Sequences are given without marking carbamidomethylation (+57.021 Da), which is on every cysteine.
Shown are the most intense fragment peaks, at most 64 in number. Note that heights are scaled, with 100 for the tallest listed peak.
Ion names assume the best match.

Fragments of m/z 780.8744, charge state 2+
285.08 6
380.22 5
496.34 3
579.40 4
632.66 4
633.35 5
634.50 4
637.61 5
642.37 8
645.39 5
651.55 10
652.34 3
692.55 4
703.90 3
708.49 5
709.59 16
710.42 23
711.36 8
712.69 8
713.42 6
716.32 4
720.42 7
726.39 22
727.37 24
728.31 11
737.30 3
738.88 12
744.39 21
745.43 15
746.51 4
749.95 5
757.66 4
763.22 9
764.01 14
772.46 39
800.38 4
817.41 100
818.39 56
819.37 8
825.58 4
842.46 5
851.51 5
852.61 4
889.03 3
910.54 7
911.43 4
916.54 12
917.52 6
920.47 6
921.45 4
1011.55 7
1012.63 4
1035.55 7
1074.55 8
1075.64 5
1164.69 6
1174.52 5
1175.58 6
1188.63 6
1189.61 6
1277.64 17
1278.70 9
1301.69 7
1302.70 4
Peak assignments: 633.35 [y8], 720.42 [y9], 817.41 [y10], 916.54 [y11], 1074.55 [y13], 1188.63 [y14], 1301.69 [y15], 651.55 [y15²⁺], 645.39 [b6], 744.39 [b7], 800.38 [y10-NH3], 642.37 [y15-H2O²⁺], 726.39 [b7-H2O], 727.37 [b7-NH3], 910.54 [b9-H2O], 716.32 [a7], 728.31 [b7-NH3 13C], 818.39 [y10 13C], 917.52 [y11 13C], 1075.64 [y13 13C], 1302.70 [y15 13C]
Best candidate: MQLNGTVPSGGNGSGGK
Confidence: probable
Precursor mass error: -1.3 ppm | Matched intensity: 51% | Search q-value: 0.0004 | From protein: Phosphodiesterase (CHLRE_07g342350v5, A0A2K3DKM3) | Location: 631-647 | Neutral mass: 1559.734 Da

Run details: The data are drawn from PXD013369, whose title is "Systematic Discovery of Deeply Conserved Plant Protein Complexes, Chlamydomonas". Sample: Chlamydomonas reinhardtii. The sample: run type: fraction series; strain: UTEX 2337 (cell wall-less); material: whole cells; extract: nuclear extract (CelLytic PN kit); method: size exclusion fractionation (BioSep-SEC-s4000), Orbitrap Fusion; fraction: 27. Proteins were subjected to digestion with trypsin. The fragment scans are low resolution (about ±0.5 m/z).